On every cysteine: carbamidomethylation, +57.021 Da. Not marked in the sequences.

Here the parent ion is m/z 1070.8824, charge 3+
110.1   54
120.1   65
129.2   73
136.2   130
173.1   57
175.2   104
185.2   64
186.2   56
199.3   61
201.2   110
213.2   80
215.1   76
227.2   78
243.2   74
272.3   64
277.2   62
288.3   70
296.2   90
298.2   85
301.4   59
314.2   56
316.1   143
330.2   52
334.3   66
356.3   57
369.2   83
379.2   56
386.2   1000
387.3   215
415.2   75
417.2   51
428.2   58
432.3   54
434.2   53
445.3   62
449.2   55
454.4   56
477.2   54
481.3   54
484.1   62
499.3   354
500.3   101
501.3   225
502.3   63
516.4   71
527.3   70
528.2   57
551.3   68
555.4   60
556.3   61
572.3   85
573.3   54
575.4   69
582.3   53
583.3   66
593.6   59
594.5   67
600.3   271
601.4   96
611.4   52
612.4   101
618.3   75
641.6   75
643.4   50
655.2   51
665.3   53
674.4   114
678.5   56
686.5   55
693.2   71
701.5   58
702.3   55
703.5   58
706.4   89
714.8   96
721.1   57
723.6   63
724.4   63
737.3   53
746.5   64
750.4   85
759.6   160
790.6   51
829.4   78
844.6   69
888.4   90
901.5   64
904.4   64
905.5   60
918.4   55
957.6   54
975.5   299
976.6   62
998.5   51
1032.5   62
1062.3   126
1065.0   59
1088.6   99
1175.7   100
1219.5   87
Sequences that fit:
1) (+42.01)-LCANVPAQHAIQTALGGYQSISEFILPGGR, high, 90%
Modifications: acetylation on the N-terminus
Formula: C142H224N40O43S
Theoretical neutral mass: 3209.6292 Da
Precursor mass error: -1.2 ppm
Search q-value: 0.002
Neutral mass: 3209.625 Da
Explained peaks: y1 at 175.2, y4 at 386.2, y5 at 499.3, y6 at 612.4, y9 at 975.5, y10 at 1088.6, y11 at 1175.7, b2 at 316.1, b4 at 501.3, b5 at 600.3, b20(2+) at 1062.3, y2-17 at 215.1, y5-18 at 481.3, y9-18 at 957.6, b2-18 at 298.2, b5-18 at 582.3, b5-17 at 583.3, b7-18 at 750.4, a2 at 288.3, a5 at 572.3, b3-18 or y4-17 at 369.2, y7 or b14(2+) at 759.6, immonium H at 110.1, immonium F at 120.1, immonium Y at 136.2, y5 13C at 500.3, b4 13C at 502.3, b5 13C at 601.4, y9 13C at 976.6

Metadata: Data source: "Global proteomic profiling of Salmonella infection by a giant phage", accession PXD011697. The sample originates from Salmonella phage SPN3US. Sample conditions: material: cells; medium: M9CA medium with glucose. Proteins were cut into peptides with trypsin. Mass spectrometer: Orbitrap Fusion Lumos. Fragments were measured at unit resolution, so match them within 0.5 m/z.